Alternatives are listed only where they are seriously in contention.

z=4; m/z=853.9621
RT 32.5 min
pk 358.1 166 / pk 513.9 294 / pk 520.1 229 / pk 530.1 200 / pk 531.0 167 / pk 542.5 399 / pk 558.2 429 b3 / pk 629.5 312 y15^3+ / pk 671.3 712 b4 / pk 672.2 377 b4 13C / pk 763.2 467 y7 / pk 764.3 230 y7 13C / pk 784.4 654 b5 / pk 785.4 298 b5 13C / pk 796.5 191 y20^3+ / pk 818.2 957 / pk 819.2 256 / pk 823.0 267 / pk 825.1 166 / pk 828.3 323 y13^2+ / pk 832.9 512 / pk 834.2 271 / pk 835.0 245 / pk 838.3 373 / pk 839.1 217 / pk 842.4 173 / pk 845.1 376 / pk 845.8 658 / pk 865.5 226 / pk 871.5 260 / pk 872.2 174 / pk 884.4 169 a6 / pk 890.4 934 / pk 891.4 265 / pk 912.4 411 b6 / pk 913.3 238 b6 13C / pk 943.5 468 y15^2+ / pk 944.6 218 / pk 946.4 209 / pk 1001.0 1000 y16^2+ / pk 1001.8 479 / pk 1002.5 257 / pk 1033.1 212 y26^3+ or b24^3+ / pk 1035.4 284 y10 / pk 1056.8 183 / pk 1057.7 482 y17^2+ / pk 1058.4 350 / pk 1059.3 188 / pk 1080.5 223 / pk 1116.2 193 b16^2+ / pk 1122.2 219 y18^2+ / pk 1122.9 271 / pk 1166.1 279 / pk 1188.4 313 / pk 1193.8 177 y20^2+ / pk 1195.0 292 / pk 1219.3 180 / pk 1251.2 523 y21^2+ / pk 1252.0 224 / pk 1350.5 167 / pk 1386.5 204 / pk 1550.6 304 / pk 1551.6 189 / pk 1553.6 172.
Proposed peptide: [+229.1629]-SQILIQNGSEIDC[+57.0215]ADK[+229.1629]FGNTPLHVAAR (firm, 99%)
Mods: a TMT 6/10/11-plex tag on the N-terminus, carbamidomethylation on C13 and a TMT 6/10/11-plex tag on K16 | Formula: C142[13C]8H244N40[15N]2O46S | Calculated monoisotopic mass: 3411.7975 Da | Error: +6.4 ppm | Share of listed intensity explained: 40% | Bonds covered: 13 of 26 | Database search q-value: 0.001 | Source protein: Serine/threonine-protein phosphatase 6 regulatory ankyrin repeat subunit C (ANKRD52, Q8NB46) | Residues whose order the peaks leave open: S1-I3, G8-S9, C13-A14, D15-K16, G18-T20, P21-R27

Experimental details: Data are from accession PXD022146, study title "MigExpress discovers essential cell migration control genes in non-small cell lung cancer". Organism of origin: Homo sapiens. Conditions of this sample: material: cultured cells (cell lysate); medium: RPMI with 10% FBS. Digestion: trypsin. Measured on Orbitrap Fusion Lumos (CID). The fragment scans are low resolution (about ±0.5 m/z).